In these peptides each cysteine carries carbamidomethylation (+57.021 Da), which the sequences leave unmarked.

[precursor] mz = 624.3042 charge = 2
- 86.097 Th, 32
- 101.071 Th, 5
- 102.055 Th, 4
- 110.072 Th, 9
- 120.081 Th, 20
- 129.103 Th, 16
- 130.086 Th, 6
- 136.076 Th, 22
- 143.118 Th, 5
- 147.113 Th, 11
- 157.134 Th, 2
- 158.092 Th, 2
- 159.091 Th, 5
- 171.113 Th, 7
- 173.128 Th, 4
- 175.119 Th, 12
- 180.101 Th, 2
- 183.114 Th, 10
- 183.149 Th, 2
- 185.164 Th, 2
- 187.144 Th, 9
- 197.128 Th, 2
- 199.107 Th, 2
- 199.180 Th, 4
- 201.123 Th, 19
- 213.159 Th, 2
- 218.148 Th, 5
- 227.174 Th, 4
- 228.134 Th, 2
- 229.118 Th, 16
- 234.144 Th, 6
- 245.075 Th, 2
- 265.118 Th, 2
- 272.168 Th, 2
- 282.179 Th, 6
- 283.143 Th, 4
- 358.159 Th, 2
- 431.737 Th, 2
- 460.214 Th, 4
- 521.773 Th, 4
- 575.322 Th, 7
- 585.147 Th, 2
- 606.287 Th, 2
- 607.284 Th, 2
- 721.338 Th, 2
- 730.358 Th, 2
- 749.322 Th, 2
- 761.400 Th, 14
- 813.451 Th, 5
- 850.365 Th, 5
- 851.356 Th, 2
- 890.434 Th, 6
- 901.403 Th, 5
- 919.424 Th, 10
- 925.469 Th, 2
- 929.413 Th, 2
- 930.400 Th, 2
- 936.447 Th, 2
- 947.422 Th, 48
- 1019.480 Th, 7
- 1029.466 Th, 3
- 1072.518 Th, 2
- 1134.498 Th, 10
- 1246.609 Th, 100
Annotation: 86.097: immonium L/I, 201.123: a2, 229.118: b2, 129.103: y1-18, 761.400: y6, 147.113: y1, 1134.498: y9, 1019.480: y8, 575.322: y5, 130.086: y1-17, 890.434: y7, 234.144: y2, 159.091: immonium W, 102.055: immonium E, 358.159: b3
Rank 1: LDEEWNNLSK
Probability correct: 90%
Mods: none; Elemental formula: C54H82N14O20; Monoisotopic mass: 1246.5830 Da; Precursor mass error: +8.7 ppm; Taxon: Sordaria macrospora; Measured neutral mass: 1246.594 Da; Residues whose order the peaks leave open: N6-L8

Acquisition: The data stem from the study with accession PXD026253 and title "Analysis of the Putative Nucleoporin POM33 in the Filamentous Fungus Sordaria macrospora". Taxonomy: Sordaria macrospora. Sample details: material: mycelium; medium: biomalt maize medium (BMM), liquid; time: 3 days growth; extract: anti-TagRFP-T pulldown, in-gel tryptic digest. The protease used was trypsin. Source instrument: Q Exactive HF. Multiply charged fragments may be listed at their singly charged m/z, since the data were charge-deconvoluted.